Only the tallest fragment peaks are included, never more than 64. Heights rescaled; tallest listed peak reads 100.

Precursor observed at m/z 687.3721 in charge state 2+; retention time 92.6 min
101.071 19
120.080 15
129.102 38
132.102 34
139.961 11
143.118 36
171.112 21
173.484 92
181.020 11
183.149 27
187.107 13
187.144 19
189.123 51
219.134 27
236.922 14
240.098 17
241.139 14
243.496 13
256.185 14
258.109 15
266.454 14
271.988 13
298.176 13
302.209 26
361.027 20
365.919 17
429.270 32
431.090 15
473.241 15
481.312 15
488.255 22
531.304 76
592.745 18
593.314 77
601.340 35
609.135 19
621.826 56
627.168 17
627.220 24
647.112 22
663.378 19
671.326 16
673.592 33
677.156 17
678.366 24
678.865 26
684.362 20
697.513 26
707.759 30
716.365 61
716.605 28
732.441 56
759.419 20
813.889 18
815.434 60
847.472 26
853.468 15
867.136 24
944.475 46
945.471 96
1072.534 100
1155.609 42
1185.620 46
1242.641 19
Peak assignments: 101.071 is immonium Q, 132.102 is y_1, 171.112 is y_2-H2O, 189.123 is y_2, 302.209 is y_3, 473.241 is int(LMDL), 488.255 is b_4, 593.314 is b_10(2+), 601.340 is b_5, 621.826 is b_11(2+), 678.366 is parent-H2O(2+), 678.865 is parent-NH3(2+), 716.365 is b_6, 815.434 is b_7, 944.475 is b_8, 1072.534 is b_9, 1185.620 is b_10, 1242.641 is b_11
First choice: KLMDLDVEQLGI
Certainty: confident
Other contenders: none found
Chemical formula: C60H104N14O20S; Theoretical neutral mass: 1372.7272 Da; Explained intensity: 39%; Bonds covered: 8 of 11; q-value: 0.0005; Protein match: Proliferating cell nuclear antigen (PCNA, P12004); Protein positions: 117-128; Organism: Homo sapiens; Measured neutral mass: 1372.730 Da

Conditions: organism=Homo sapiens. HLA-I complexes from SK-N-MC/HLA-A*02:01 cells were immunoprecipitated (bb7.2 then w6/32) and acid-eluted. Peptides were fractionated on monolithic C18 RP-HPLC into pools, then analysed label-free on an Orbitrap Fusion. Sample conditions: run type: fraction series; strain: SK-N-MC expressing HLA-A*02:01; material: cells; health: Ewing sarcoma; treatment: interferon gamma; dose: 100 IU/mL; time: 24 h; extract: HLA class I peptides (bb7.2 immunoprecipitation); fraction: 2. Proteolytic digestion was not part of the sample preparation. Fragmentation: HCD; instrument: Orbitrap Fusion.